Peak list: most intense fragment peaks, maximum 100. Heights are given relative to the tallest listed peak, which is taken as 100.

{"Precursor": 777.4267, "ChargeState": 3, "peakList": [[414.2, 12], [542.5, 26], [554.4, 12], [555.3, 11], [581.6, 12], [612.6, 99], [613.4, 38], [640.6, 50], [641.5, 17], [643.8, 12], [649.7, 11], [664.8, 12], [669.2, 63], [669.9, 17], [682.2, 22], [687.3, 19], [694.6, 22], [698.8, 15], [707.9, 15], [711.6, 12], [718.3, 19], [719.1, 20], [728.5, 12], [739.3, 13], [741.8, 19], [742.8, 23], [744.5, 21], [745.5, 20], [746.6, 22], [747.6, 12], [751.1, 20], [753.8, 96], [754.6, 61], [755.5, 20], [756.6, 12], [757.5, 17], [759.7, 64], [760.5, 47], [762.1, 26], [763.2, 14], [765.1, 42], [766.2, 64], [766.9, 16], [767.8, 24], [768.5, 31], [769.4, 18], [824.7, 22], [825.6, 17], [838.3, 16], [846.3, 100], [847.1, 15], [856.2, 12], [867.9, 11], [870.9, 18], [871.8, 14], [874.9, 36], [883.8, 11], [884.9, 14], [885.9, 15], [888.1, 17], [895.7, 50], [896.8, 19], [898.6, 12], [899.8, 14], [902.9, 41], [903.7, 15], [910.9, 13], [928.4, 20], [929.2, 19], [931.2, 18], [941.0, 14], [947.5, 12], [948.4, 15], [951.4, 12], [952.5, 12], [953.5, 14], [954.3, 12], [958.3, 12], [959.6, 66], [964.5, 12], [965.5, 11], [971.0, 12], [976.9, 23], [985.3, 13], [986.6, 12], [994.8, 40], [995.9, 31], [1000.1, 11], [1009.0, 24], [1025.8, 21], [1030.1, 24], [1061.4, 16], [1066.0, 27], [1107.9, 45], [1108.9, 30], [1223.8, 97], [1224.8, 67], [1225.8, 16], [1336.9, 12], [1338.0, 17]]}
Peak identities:
* 542.5 = y4
* 768.5 = y6
* 883.8 = y7
* 1223.8 = y10
* 1336.9 = y11
* 669.2 = y11^2
* 846.3 = y15^2
* 902.9 = y16^2
* 1009.0 = y18^2
* 640.6 = b7
* 824.7 = b9
* 895.7 = b10
* 994.8 = b11
* 1107.9 = b12
* 976.9 = b19^2
* 753.8 = y13^2 or b8
* 641.5 = b7 13C
* 769.4 = y6 13C
* 896.8 = b10 13C
* 995.9 = b11 13C
* 1108.9 = b12 13C
* 1224.8 = y10 13C
Shortlist:
  GADAVLLIAAVLPDQDLLYMTK (confidence 99%)
PTMs: none
Theoretical neutral mass: 2329.2603 Da
Precursor error: -0.9 ppm
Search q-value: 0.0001
Measured neutral mass: 2329.258 Da
Stretches of unproven order: G1-A4, V5-L6, I8-A9, P13-Q15, M20-K22

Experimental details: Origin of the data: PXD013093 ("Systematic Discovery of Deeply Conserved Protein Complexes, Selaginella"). The origin of the sample is Selaginella moellendorffii. Recorded for this sample: run type: fraction series; material: green tissue; extract: native protein extract, size exclusion chromatography; fraction: SEC fraction 26. For digestion, trypsin was used. Acquired on Orbitrap Fusion Lumos. Expect fragment mass errors of up to 0.5 m/z.